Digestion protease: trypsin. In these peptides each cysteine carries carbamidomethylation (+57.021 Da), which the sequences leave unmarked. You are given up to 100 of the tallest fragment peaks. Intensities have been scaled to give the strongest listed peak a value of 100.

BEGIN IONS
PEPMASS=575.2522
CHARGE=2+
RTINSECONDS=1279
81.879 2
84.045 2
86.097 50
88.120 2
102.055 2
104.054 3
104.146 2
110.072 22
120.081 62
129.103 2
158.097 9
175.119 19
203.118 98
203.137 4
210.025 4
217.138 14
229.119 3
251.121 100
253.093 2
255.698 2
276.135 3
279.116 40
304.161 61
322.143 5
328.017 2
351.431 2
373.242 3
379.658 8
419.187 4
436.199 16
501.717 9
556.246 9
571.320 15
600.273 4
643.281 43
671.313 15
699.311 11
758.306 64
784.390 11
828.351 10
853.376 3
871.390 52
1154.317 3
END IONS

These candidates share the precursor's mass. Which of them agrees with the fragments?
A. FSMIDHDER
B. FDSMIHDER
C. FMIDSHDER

C
Per candidate, the matched b and y ions number 5 for A, 5 for B and 12 for C.

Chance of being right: 0.99
Peak labels: 175.119 y1+; 304.161 y2+; 419.187 y3+; 556.246 y4+; 643.281 y5+; 322.143 y5++; 758.306 y6+; 379.658 y6++; 871.390 y7+; 436.199 y7++; 501.717 y8++; 279.116 b2+; 853.376 y7-H2O+; 251.121 a2+; 229.119 internal ID; 253.093 internal HD; 84.045 immonium E-H2O; 86.097 immonium L/I; 102.055 immonium E; 104.054 immonium M; 110.072 immonium H; 120.081 immonium F